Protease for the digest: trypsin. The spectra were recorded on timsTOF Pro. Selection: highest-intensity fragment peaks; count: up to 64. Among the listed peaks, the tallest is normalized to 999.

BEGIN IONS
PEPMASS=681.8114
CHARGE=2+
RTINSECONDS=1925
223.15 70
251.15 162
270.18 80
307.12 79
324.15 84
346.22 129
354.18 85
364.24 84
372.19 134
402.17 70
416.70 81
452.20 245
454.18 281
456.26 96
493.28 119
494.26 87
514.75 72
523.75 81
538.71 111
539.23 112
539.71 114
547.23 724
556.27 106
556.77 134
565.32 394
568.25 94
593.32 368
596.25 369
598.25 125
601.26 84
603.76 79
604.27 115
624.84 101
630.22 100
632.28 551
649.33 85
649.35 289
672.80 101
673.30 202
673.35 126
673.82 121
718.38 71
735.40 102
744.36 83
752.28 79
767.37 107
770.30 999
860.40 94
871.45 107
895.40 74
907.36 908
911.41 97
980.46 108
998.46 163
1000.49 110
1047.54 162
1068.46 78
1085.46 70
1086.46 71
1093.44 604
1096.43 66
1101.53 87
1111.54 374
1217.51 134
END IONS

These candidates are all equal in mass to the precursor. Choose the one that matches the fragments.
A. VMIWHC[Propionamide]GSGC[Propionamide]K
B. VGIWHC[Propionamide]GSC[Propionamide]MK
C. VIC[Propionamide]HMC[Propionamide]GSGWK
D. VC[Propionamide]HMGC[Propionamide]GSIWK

Answer: B

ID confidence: 99%
Interpreted peaks: 270.18 b3; 452.20 y3; 454.18 y7 2+; 456.26 b4; 538.71 y8-NH3 2+; 539.23 y4; 547.23 y8 2+; 565.32 a5; 593.32 b5; 596.25 y5; 603.76 y9 2+; 632.28 y10 2+; 672.80 prec-H2O 2+; 767.37 b6; 770.30 y6; 907.36 y7; 911.41 b8; 1085.46 b9; 1086.46 b9 isotope; 1093.44 y8